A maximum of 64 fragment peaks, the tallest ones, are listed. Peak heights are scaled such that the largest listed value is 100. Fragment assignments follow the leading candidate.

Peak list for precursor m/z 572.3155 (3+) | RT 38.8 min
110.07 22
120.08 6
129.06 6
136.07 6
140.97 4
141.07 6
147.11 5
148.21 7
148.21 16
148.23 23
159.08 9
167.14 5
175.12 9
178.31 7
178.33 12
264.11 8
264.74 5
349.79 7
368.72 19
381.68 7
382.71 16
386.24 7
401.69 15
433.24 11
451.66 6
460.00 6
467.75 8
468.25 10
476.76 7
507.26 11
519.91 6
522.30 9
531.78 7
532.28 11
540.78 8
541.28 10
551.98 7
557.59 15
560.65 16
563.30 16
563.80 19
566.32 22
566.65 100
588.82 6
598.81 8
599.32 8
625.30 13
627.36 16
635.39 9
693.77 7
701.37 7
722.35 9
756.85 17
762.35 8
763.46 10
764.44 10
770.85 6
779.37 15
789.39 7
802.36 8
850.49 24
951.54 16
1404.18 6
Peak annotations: 175.12 [y1]; 522.30 [y4]; 635.39 [y5]; 763.46 [y6]; 850.49 [y7]; 951.54 [y8]; 627.36 [b7]; 764.44 [b8]; 382.71 [b8 2+]; 433.24 [b9 2+]; 476.76 [b10 2+]; 540.78 [b11 2+]; 467.75 [b10-H2O 2+]; 468.25 [b10-NH3 2+]; 531.78 [b11-H2O 2+]; 532.28 [b11-NH3 2+]; 588.82 [b12-NH3 2+]; 566.32 [precursor-H2O 3+]; 566.65 [precursor-NH3 3+]; 110.07 [immonium H]; 136.07 [immonium Y]; 541.28 [b11 2+ isotope]
Suggested sequence: LRVSGGGHTSQLYALR (0.90)
Mods: none
Monoisotopic mass: 1713.9275 Da
Order taken from the database: L1-G7, Y13-L15

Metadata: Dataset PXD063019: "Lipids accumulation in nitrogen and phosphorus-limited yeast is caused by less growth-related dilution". Species listed for the study: Yarrowia lipolytica and Rhodotorula toruloides. Sample details: strain: IFO0880; material: cells; method: label-free data-dependent acquisition, Orbitrap Fusion Lumos. The digesting enzyme was trypsin. Fragment ions were generated by HCD.